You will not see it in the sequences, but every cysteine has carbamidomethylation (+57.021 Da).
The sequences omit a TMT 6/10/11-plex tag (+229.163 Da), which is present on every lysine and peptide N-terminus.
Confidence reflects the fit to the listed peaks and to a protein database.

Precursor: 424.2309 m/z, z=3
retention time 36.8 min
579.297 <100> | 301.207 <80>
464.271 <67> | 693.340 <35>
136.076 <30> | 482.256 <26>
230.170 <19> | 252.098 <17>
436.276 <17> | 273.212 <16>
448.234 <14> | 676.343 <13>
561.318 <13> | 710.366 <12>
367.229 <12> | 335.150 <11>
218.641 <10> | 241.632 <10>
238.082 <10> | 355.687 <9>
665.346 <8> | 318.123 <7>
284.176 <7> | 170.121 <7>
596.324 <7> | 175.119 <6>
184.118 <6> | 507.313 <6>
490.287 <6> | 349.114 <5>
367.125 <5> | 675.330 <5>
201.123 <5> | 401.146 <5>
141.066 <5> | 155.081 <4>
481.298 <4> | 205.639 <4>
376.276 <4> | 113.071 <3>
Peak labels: [(175.119, "y1"), (184.118, "b1(2+)"), (230.170, "cleaved tag"), (241.632, "b2(2+)"), (318.123, "y2-NH3"), (335.150, "y2"), (355.687, "b4(2+)"), (367.229, "b1"), (448.234, "y3"), (482.256, "b2"), (561.318, "y4"), (676.343, "y5"), (710.366, "b4")]
Best match: HDLDLICR (99%)
Elemental formula: C51[13C]4H92N15[15N]O16S | Intensity explained: 25% | Bond coverage: 7 of 7 | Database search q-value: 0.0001

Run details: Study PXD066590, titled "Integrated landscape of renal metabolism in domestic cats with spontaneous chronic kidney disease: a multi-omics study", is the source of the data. The sample comes from Felis catus. Experimental condition: material: kidney medulla. The enzyme used for digestion was trypsin. For these measurements the instrument was Orbitrap Fusion Lumos.